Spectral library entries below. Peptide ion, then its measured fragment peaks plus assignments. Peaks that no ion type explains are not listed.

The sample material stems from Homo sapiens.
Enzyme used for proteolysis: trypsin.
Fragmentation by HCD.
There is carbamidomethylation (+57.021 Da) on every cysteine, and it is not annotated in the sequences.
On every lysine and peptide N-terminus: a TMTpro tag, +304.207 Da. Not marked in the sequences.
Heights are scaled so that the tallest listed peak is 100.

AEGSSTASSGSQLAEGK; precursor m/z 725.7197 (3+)
145.061; 12% internal GS
216.098; 13% internal SQ
305.215; 9% cleaved tag
376.252; 11% b1
451.321; 23% y1
505.294; 11% b2
508.342; 100% y2
562.319; 11% b3
619.376; 15% y3-H2O
637.385; 72% y3
649.348; 26% b4
708.422; 93% y4
718.367; 16% b5-H2O
736.380; 30% b5
819.416; 27% b6-H2O
821.504; 25% y5
837.428; 34% b6
890.454; 12% b7-H2O
908.464; 52% b7
995.498; 26% b8
1064.518; 9% b9-H2O
1082.528; 12% b9
1139.549; 8% b10
1208.570; 8% b11-H2O
1226.587; 8% b11
Certainty: very high

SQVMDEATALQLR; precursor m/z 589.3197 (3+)
145.097; 6% internal AT-CO
158.092; 7% y1-NH3
173.092; 8% internal AT
175.119; 23% y1
217.082; 7% internal DE-CO
242.150; 7% internal LQ
245.077; 20% internal DE
247.074; 16% internal MD
288.203; 8% y2
305.215; 5% cleaved tag
392.247; 17% b1
416.261; 13% y3
492.311; 9% a2
502.295; 11% b2-H2O
520.306; 100% b2
529.344; 31% y4
591.379; 20% a3
600.381; 34% y5
602.346; 6% b3-NH3
619.374; 93% b3
701.428; 51% y6
750.414; 19% b4
754.456; 7% y7-H2O
772.465; 36% y7
865.440; 26% b5
883.497; 11% y8-H2O
901.508; 18% y8
994.484; 7% b6
998.525; 9% y9-H2O
1016.534; 30% y9
1147.574; 8% y10
Certainty: very high